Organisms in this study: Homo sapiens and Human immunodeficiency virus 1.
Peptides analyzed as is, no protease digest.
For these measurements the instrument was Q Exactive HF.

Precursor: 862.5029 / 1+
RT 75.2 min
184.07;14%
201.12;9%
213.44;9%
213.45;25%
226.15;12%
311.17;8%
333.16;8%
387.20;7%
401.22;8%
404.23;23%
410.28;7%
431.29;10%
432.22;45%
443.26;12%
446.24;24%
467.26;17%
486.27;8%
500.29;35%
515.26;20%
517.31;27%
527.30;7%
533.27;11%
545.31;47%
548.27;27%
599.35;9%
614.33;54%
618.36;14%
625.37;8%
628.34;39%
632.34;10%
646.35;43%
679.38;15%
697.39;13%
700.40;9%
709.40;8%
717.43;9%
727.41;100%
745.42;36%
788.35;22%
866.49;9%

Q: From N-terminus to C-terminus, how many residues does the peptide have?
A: Residue count: 9.

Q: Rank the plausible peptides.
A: {"GAVGFITVV": "very high"}

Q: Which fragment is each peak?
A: 404.23: a5, 431.29: y4, 432.22: b5, 517.31: a6, 527.30: b6-H2O, 545.31: b6, 618.36: a7, 628.34: b7-H2O, 646.35: b7, 717.43: a8, 727.41: b8-H2O, 745.42: b8

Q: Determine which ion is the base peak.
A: The peak at m/z 727.41 is the ion b8-H2O, which here means the first 8 residues (GAVGFITV), charge 1+ after loss of water.

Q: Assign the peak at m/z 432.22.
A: The signal at m/z 432.22 is annotated b5: the first 5 residues (GAVGF), charge 1+.

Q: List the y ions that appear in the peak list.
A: y4.